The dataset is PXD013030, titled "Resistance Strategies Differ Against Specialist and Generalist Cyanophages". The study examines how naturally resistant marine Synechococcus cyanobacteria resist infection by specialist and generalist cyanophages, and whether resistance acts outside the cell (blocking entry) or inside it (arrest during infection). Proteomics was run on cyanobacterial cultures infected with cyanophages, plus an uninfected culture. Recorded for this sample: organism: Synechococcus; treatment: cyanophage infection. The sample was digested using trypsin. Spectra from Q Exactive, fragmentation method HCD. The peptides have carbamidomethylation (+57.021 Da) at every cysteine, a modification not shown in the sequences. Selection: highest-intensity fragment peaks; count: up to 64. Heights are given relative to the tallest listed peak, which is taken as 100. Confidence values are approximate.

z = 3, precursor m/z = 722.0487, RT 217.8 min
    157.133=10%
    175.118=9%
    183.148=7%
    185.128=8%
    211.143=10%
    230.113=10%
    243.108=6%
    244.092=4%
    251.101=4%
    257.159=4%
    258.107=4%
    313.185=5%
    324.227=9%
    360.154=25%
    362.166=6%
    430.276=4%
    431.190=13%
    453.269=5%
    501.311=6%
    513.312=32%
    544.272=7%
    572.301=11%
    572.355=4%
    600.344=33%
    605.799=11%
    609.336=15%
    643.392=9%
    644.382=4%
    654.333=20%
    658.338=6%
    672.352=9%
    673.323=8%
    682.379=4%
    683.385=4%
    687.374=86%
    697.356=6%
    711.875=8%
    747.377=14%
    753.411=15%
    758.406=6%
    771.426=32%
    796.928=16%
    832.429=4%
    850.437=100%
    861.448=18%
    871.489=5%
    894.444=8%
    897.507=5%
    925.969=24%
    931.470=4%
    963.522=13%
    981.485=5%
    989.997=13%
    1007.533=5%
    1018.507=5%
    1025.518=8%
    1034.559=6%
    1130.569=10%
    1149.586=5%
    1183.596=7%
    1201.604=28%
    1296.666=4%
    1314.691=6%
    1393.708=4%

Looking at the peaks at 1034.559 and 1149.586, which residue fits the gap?
Here the gap is 115.027, a match for aspartate (D) with its residue mass of 115.027.

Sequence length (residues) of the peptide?
The peptide is 20 residues long.

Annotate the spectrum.
175.118 y1 +R | 513.312 y4 +PLQ | 257.159 y4(2+) | 600.344 y5 +S | 687.374 y6 +S | 850.437 y7 +Y | 963.522 y8 +I | 1034.559 y9 +A | 1149.586 y10 +D | 1393.708 y12 +PF | 697.356 y12(2+) | 672.352 b7 | 771.426 b8 +V | 1130.569 b11 +PFD | 1201.604 b12 +A | 1314.691 b13 +I | 832.429 y7-H2O | 753.411 b8-H2O | 1183.596 b12-H2O | 157.133 internal-AI-CO | 183.148 internal-PL-CO | 185.128 internal-AI | 211.143 internal-PL | 251.101 internal-YS | 360.154 internal-PFD | 431.190 internal-PFDA | 544.272 internal-PFDAI

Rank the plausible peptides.
#1 LGASLTEVPFDAIYSSPLQR, very high, 99%

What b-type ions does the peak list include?
b7, b8, b11, b12 and b13.

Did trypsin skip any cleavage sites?
None were missed.

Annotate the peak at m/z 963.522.
m/z 963.522: y8, the last 8 residues (IYSSPLQR), charge 1+.

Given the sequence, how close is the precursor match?
Referenced to the computed m/z of 722.0477, the error is +1.4 ppm.